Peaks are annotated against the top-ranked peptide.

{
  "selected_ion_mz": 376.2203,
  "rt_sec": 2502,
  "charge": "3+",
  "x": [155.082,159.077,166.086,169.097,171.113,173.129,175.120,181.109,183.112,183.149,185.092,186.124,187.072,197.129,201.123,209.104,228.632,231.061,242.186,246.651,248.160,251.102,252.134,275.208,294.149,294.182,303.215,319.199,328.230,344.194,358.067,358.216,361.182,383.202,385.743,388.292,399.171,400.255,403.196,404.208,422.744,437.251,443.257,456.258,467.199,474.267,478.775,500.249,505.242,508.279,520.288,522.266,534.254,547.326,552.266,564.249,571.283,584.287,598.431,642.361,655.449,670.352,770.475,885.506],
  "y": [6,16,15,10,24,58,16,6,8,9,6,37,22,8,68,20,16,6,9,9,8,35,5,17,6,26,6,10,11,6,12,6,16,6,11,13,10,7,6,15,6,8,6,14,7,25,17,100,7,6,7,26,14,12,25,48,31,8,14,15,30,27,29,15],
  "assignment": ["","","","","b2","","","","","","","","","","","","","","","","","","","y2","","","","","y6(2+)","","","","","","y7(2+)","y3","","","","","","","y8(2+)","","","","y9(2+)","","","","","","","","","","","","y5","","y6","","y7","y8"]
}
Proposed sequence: AVADDGPILKK [99%]
Precursor mass error: -0.3 ppm; Matched intensity: 17%; Neutral mass: 1125.639 Da; Stretches of unproven order: A1-V2, P7-I8

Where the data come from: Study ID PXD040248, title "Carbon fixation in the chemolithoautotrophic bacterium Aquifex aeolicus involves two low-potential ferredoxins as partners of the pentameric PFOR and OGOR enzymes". Species: Aquifex aeolicus. Digestion of the proteins employed trypsin. Instrument: Q Exactive, HCD.